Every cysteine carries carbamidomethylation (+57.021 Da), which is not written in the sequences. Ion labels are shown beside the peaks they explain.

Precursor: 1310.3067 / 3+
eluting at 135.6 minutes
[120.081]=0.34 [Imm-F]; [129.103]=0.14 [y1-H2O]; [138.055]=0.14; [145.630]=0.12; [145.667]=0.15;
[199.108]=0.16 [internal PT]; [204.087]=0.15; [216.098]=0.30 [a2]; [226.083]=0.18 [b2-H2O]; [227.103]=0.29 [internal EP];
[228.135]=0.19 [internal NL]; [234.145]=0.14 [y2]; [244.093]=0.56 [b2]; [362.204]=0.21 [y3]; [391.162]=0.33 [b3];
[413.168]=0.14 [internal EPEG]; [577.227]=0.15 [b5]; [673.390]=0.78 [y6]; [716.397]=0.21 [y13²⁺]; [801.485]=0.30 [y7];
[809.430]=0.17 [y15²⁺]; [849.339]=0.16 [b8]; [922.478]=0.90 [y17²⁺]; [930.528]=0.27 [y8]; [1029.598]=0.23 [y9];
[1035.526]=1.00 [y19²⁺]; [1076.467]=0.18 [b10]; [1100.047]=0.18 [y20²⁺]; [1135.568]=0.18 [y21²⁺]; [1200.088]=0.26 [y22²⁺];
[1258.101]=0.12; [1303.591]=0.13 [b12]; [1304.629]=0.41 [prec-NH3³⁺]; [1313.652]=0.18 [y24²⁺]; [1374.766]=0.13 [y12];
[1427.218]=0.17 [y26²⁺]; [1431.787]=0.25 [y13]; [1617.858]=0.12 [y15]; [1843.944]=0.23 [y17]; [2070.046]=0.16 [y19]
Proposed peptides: {"NEFGESNANLNLNIEAEPEPEGEGPTFVEKPTIQSK": "low", "NEFGESNANINLNIEAEPEPEGEGPTFVEKPTIQSK": "low"}
Observed mass: 3927.898 Da

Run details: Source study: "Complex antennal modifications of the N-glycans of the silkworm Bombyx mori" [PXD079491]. Taxonomy: Bombyx mori. Experimental condition: extract: HILIC glycopeptide enrichment, trypsin in-solution digest. Digest: trypsin. Instrument and fragmentation method: Q Exactive HF, HCD.